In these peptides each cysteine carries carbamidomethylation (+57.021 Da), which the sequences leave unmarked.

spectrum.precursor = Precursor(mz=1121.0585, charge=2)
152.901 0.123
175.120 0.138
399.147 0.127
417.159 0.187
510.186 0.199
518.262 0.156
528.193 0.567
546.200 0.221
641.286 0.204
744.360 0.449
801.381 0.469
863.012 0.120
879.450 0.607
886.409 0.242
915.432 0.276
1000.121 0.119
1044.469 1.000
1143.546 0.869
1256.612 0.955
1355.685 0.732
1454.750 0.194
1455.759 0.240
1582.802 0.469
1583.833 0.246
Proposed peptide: EADTEIQVVLVENGPETGGAGR, 0.99
PTMs: none | Formula: C93H153N27O37 | Calculated mass: 2240.0921 Da | Precursor error: +4.6 ppm | Explained intensity: 84% | Bond coverage: 13 of 21 | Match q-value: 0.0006 | Protein's organism: Homo sapiens | Stretches of unproven order: E1-T4, P15-E16, T17-G21
Peak identities:
- 175.12: y1
- 399.15: b4-H2O
- 417.16: b4
- 518.26: y6
- 528.19: b5-H2O
- 546.20: b5
- 641.29: b6-H2O
- 744.36: y8
- 801.38: y9
- 886.41: b8
- 915.43: y10
- 1044.47: y11
- 1143.55: y12
- 1256.61: y13
- 1355.69: y14
- 1454.75: y15
- 1455.76: y15 13C
- 1582.80: y16

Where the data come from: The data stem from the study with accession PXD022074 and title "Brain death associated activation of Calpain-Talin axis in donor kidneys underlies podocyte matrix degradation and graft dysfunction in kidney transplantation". organism=Homo sapiens. The sample: run type: fraction series; material: kidney cortex biopsy, pooled; fraction: gel slice 22. Digestion enzyme: trypsin. Acquisition was done on Q Exactive HF.